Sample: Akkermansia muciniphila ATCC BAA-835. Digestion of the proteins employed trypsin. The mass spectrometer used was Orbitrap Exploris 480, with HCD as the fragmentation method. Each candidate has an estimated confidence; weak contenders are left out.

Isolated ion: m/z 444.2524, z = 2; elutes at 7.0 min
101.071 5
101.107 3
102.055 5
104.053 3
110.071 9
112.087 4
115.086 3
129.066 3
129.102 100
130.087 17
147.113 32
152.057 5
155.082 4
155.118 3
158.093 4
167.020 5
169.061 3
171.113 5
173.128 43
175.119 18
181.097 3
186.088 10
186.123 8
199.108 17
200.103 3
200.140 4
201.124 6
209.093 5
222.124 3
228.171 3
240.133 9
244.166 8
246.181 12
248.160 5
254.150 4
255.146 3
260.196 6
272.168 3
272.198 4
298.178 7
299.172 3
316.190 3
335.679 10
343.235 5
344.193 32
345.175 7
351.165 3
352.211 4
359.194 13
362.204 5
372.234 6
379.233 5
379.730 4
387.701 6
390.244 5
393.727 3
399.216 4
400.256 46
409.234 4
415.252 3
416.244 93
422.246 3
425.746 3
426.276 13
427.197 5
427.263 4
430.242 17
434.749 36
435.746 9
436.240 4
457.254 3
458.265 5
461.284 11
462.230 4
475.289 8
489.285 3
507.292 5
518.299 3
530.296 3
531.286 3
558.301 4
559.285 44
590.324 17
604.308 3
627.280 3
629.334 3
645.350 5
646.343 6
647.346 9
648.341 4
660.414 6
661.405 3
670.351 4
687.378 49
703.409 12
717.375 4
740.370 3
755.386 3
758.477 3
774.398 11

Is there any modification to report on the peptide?
No, there is none to report.

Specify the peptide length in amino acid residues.
8 amino acid residues.

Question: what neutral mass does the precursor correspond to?
It is 886.490 Da, since (m/z − 1.00728) × 2 gives that value.

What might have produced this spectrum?
TVKEASPR (almost certain, 99%)

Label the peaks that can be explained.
{"y6": 687.38, "y5": 559.29, "a2": 173.13, "y6++": 344.19, "y1": 175.12, "y4": 430.24, "y6-NH3++": 335.68, "p-NH3++": 435.75, "b2": 201.12, "b4": 458.27, "immonium E": 102.06, "immonium R-NH3": 112.09, "y1-NH3": 158.09, "y6-NH3": 670.35, "y2": 272.17, "y7++": 393.73, "y2-NH3": 255.15, "immonium K": 101.11}
Probable co-eluting peptide: ANLEASRK/2 at m/z 444.75, with y1 147.11, b2 186.09, b3 299.17, y3 390.24, y4 461.28, y5 590.32, y6 703.41